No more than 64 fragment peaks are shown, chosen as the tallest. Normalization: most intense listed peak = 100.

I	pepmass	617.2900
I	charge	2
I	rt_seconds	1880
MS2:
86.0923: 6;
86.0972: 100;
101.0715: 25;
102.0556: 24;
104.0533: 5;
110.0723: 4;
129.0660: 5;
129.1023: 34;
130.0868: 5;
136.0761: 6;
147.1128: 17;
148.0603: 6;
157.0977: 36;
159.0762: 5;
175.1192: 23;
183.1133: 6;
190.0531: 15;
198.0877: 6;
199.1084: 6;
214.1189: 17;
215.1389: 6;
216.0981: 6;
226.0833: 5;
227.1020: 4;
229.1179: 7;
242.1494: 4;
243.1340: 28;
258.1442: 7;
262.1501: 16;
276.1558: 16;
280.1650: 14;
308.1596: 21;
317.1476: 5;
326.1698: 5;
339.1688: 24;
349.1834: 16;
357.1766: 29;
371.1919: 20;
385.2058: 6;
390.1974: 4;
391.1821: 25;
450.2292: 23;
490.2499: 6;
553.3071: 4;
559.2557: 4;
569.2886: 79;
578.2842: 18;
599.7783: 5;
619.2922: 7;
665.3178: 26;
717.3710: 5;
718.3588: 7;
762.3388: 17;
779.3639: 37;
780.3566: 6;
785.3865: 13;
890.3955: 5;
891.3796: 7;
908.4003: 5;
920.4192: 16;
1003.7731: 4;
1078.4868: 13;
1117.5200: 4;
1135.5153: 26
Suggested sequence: [Gln->pyro-Glu]-QTLENSQTSSR
Confidence: very strong, 99%
Next best: nothing close
Cleavages seen: 8 of 10
Protein: Nuclear receptor coactivator 4 (NCOA4, Q13772)
Location: 232-242
Protein's organism: Homo sapiens
Residues whose order the peaks leave open: Q1-L3
Labelled peaks:
mz,ion
86.0972,imm(L/I)
101.0715,imm(Q)
102.0556,imm(E)
175.1192,y1
262.1501,y2
308.1596,b3-H2O
326.1698,b3
349.1834,y3
357.1766,int(LEN)
450.2292,y4
578.2842,y5
665.3178,y6
762.3388,y7-NH3
779.3639,y7
890.3955,y8-H2O
891.3796,y8-NH3
908.4003,y8

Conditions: The sample under study is from Homo sapiens. The digesting enzyme was trypsin. Dissociation method: HCD.